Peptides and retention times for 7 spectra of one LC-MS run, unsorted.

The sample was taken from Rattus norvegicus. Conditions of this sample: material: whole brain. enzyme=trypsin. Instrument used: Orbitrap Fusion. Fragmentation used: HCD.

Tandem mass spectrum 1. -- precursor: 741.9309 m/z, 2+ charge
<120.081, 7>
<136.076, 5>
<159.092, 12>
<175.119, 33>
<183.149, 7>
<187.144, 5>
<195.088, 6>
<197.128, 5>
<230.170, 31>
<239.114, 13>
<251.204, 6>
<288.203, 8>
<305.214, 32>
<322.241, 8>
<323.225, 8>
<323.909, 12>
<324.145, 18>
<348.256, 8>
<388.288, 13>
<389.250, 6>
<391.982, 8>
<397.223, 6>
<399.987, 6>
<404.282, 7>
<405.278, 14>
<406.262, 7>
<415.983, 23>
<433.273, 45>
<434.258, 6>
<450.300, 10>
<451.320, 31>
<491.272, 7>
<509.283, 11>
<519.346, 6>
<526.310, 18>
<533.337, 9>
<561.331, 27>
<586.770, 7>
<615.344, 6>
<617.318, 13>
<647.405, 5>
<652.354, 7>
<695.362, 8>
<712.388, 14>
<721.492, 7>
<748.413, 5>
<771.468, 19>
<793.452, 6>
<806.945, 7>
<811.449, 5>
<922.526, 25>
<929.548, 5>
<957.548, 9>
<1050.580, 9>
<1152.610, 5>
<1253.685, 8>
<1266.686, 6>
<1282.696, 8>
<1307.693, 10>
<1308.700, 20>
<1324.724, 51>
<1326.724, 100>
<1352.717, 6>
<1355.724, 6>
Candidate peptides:
  [+304.2071]-QQPIWHTLR [firm, 99%]
Explained peaks: 159.092 (W immonium); 175.119 (y1); 288.203 (y2); 305.214 (cleaved tag); 389.250 (y3); 397.223 (PIW internal); 405.278 (a1); 433.273 (b1); 509.283 (y4-NH3); 526.310 (y4); 533.337 (a2); 561.331 (b2); 695.362 (y5-NH3); 712.388 (y5); 748.413 (PIWHTL internal); 771.468 (b4); 922.526 (y7); 929.548 (a5); 957.548 (b5); 1050.580 (y8)
RT: 31.9 min

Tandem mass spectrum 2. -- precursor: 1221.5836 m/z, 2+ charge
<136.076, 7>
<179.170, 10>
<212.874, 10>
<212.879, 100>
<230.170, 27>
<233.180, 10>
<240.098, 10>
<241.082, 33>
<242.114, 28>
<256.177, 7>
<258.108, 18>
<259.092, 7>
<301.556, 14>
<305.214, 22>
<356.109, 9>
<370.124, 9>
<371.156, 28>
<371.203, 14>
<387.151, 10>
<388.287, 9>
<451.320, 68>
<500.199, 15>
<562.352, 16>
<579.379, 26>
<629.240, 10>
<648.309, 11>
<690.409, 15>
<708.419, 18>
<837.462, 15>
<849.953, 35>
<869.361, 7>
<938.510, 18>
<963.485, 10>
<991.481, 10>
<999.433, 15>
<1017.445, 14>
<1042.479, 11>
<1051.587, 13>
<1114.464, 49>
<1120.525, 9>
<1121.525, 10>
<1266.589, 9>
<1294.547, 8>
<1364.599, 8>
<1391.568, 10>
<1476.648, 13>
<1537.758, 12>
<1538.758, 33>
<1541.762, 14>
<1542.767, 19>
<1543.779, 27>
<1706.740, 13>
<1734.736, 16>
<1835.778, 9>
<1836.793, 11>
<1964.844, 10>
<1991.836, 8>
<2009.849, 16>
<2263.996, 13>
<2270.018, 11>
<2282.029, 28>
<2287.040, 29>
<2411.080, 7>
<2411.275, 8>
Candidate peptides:
  [+42.0106]-AQEEEDVRDYNLTEEQK[+304.2071] [firm, 99%]
Explained peaks: 136.076 (Y immonium); 242.114 (b2); 305.214 (cleaved tag); 371.156 (b3); 371.203 (DVR internal); 387.151 (QEE internal); 451.320 (y1); 500.199 (b4); 562.352 (y2-NH3); 579.379 (y2); 629.240 (b5); 690.409 (y3-H2O); 708.419 (y3); 837.462 (y4); 849.953 (y11 2+); 938.510 (y5); 999.433 (b8); 1051.587 (y6); 1114.464 (b9); 1391.568 (b11); 1706.740 (a14); 1734.736 (b14); 1991.836 (b16)
RT: 41.6 min

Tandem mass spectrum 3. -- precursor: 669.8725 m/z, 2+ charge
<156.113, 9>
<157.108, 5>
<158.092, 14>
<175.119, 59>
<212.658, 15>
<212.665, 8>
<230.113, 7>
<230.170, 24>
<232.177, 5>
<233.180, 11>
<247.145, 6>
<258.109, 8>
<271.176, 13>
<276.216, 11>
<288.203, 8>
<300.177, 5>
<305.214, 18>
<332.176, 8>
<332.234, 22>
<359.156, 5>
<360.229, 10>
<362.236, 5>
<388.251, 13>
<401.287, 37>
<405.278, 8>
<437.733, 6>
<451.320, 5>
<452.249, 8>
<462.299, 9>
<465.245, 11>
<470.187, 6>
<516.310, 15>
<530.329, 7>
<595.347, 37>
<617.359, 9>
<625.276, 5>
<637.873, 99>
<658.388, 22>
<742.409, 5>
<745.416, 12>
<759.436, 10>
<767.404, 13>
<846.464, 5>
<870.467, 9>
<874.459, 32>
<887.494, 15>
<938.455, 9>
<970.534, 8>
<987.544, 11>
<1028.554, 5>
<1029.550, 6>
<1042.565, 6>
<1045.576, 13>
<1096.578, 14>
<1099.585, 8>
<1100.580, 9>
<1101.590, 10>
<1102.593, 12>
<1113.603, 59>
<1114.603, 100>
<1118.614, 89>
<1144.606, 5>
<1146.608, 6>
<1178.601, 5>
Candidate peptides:
  [+304.2071]-M[+15.9949]QTQEILR [firm, 99%]
Explained peaks: 157.108 (y1-H2O); 158.092 (y1-NH3); 175.119 (y1); 271.176 (y2-NH3); 288.203 (y2); 305.214 (cleaved tag); 359.156 (TQE internal); 401.287 (y3); 452.249 (b1); 516.310 (b2-CH4SO); 530.329 (y4); 617.359 (b3-CH4SO); 637.873 (precursor-CH4SO 2+); 658.388 (y5); 742.409 (y6-NH3); 745.416 (b4-CH4SO); 759.436 (y6); 870.467 (y7-NH3); 874.459 (b5-CH4SO); 887.494 (y7); 938.455 (b5); 987.544 (b6-CH4SO); 1146.608 (b7-H2O)
RT: 21.2 min

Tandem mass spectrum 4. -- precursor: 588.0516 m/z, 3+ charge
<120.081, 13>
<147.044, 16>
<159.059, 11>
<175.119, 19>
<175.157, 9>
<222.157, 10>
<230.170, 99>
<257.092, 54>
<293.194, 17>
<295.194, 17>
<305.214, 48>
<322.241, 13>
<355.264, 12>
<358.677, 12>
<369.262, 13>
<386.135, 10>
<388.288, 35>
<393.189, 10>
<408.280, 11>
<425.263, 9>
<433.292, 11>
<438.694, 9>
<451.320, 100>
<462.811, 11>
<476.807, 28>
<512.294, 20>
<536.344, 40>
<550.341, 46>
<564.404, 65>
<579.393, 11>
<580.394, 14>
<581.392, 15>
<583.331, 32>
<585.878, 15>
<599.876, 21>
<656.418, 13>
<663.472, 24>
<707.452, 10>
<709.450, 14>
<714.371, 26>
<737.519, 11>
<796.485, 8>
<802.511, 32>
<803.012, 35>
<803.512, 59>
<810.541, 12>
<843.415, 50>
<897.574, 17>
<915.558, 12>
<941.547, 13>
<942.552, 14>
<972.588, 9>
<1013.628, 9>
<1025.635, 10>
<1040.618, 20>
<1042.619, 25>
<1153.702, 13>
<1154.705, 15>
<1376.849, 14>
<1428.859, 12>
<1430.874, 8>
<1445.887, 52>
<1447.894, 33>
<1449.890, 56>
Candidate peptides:
  [+304.2071]-K[+304.2071]QSFVLK[+304.2071] [firm, 99%]
Explained peaks: 120.081 (F immonium); 305.214 (cleaved tag); 369.262 (b1 2+); 433.292 (b2 2+); 451.320 (y1); 476.807 (b3 2+); 550.341 (b4 2+); 564.404 (y2); 599.876 (b5 2+); 656.418 (b6 2+); 663.472 (y3); 737.519 (b1); 810.541 (y4); 897.574 (y5); 1025.635 (y6)
RT: 43.4 min

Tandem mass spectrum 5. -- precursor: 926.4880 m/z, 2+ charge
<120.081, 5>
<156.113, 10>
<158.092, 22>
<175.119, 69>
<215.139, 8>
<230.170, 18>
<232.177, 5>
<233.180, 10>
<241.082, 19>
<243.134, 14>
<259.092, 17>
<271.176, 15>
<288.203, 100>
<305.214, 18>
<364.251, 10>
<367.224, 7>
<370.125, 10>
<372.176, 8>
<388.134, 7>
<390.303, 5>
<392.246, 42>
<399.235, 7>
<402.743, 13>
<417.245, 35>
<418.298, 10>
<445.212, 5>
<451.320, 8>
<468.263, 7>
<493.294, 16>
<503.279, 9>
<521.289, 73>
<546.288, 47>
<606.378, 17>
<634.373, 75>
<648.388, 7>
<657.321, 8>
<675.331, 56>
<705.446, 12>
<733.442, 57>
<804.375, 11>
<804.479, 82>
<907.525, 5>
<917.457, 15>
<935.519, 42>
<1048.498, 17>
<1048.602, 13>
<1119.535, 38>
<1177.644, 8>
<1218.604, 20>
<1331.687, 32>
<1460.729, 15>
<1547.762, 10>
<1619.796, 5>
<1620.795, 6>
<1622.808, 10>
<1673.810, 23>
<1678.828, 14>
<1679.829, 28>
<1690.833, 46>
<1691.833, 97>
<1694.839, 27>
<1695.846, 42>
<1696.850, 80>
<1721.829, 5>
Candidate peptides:
  [+304.2071]-SELVAMLEEEELR [firm, 99%]
Explained peaks: 158.092 (y1-NH3); 175.119 (y1); 215.139 (EL-CO internal); 241.082 (EE-H2O internal); 243.134 (EL internal); 259.092 (EE internal); 271.176 (y2-NH3); 288.203 (y2); 305.214 (cleaved tag); 364.251 (a1); 370.125 (EEE-H2O internal); 372.176 (LEE internal); 388.134 (EEE internal); 392.246 (b1); 399.235 (y3-H2O); 417.245 (y3); 445.212 (AMLE internal); 493.294 (a2); 503.279 (b2-H2O); 521.289 (b2); 546.288 (y4); 606.378 (a3); 634.373 (b3); 657.321 (y5-H2O); 675.331 (y5); 705.446 (a4); 733.442 (b4); 804.375 (y6); 804.479 (b5); 907.525 (a6); 917.457 (y7); 935.519 (b6); 1048.498 (y8); 1048.602 (b7); 1119.535 (y9); 1177.644 (b8); 1218.604 (y10); 1331.687 (y11); 1460.729 (y12)
RT: 82.4 min

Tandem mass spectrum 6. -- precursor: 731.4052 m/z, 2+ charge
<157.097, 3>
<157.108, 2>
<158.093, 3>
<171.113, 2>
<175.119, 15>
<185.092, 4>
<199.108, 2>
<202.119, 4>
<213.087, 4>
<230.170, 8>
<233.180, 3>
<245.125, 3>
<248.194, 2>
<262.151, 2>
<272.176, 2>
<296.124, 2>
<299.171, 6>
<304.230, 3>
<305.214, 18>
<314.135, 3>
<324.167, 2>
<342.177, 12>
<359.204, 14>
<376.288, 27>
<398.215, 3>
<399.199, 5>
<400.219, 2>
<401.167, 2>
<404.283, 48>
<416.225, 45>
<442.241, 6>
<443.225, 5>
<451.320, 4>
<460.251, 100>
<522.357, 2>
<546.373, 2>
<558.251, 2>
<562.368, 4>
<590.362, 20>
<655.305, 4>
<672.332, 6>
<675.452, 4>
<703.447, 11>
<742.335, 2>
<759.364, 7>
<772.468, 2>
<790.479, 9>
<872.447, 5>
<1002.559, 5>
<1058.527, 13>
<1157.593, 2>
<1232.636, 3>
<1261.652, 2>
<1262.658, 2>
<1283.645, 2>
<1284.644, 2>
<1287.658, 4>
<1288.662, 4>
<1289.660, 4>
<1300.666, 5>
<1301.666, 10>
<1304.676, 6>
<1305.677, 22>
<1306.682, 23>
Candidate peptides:
  [+304.2071]-VWISPDTPSR [firm, 99%]
Explained peaks: 157.097 (SP-CO internal); 157.108 (y1-H2O); 158.093 (y1-NH3); 171.113 (TP-CO internal); 175.119 (y1); 185.092 (SP internal); 199.108 (TP internal); 213.087 (PD internal); 245.125 (y2-NH3); 262.151 (y2); 296.124 (PDT-H2O internal); 305.214 (cleaved tag); 314.135 (PDT internal); 342.177 (y3-NH3); 359.204 (y3); 376.288 (a1); 401.167 (SPDT internal); 404.283 (b1); 442.241 (y4-H2O); 443.225 (y4-NH3); 460.251 (y4); 558.251 (y5-NH3); 562.368 (a2); 590.362 (b2); 655.305 (y6-NH3); 672.332 (y6); 675.452 (a3); 703.447 (b3); 742.335 (y7-NH3); 759.364 (y7); 772.468 (b4-H2O); 790.479 (b4); 872.447 (y8); 1002.559 (b6); 1058.527 (y9)
RT: 45.4 min

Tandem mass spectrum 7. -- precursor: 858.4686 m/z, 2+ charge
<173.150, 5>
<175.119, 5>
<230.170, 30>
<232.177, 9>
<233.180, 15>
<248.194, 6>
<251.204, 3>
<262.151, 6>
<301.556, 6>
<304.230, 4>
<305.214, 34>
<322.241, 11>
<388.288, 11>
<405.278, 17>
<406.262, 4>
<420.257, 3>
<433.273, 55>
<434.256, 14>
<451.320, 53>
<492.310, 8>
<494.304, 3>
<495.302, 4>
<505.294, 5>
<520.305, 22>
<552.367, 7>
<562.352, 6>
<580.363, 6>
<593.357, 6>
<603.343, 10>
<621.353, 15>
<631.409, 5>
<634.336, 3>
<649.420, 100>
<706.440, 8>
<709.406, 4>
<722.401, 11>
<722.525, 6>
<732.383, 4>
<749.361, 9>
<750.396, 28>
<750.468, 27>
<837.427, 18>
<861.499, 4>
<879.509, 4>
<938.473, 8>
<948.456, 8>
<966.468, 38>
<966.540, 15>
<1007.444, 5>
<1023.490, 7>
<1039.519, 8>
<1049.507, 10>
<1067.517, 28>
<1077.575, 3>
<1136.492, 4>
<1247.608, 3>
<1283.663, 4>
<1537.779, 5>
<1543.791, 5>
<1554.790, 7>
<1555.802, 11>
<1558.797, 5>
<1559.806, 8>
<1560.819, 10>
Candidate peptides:
  [+304.2071]-QSTESETPTK[+304.2071] [firm, 99%]
Explained peaks: 305.214 (cleaved tag); 405.278 (a1); 433.273 (b1); 451.320 (y1); 492.310 (a2); 520.305 (b2); 552.367 (y2); 593.357 (a3); 603.343 (b3-H2O); 621.353 (b3); 631.409 (y3-H2O); 649.420 (y3); 722.401 (a4); 732.383 (b4-H2O); 750.396 (b4); 750.468 (y4); 837.427 (b5); 861.499 (y5-H2O); 879.509 (y5); 938.473 (a6); 948.456 (b6-H2O); 966.468 (b6); 966.540 (y6); 1039.519 (a7); 1049.507 (b7-H2O); 1067.517 (b7); 1077.575 (y7-H2O); 1247.608 (b9-H2O); 1283.663 (y9)
Further peaks fit a co-eluting peptide: [+304.2071]-EAEDEEEEK[+304.2071], 2+, precursor 858.43. Ions: 505.294 (b2); 580.363 (y2); 634.336 (b3); 709.406 (y3); 749.361 (b4); 1007.444 (b6); 1136.492 (b7)
RT: 13.2 min